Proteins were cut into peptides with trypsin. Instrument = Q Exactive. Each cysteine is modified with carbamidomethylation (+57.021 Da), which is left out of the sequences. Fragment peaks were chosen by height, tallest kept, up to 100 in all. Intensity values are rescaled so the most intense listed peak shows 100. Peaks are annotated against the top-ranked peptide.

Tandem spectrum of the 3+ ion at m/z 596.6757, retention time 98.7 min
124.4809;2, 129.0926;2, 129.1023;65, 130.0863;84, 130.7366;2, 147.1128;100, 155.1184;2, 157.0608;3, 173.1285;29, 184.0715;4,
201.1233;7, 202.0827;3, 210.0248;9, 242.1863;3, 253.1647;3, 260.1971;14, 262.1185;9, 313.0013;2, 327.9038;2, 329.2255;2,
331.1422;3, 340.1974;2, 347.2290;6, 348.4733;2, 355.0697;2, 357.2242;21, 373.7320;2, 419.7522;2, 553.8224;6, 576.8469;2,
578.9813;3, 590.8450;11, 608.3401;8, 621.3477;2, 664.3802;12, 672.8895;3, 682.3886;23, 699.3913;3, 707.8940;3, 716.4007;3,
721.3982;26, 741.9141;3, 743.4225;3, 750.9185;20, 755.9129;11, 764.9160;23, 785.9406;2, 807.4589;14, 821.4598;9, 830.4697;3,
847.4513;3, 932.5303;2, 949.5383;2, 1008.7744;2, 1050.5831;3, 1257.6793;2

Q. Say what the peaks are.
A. 129.1023: y1-H2O, 130.0863: y1-NH3, 147.1128: y1, 173.1285: a2, 184.0715: int(NS-H2O), 201.1233: b2, 202.0827: int(NS), 242.1863: y2-H2O, 260.1971: y2, 262.1185: int(FN), 340.1974: b3-NH3, 347.2290: y3, 357.2242: b3, 419.7522: b7(2+), 553.8224: y9(2+), 590.8450: b10(2+), 608.3401: y5, 664.3802: b11(2+), 682.3886: b6, 707.8940: y12-NH3(2+), 716.4007: y12(2+), 721.3982: b12(2+), 755.9129: b13-H2O(2+), 764.9160: b13(2+), 785.9406: y13-NH3(2+), 821.4598: b14(2+)

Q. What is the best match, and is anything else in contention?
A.
1. SLRPLDRQTIFNSIK (99%)

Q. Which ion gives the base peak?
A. Ion y1 is the peak at m/z 147.1128: the last residue (K), charge 1+.

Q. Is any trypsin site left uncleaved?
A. Total missed: 1 (after R7).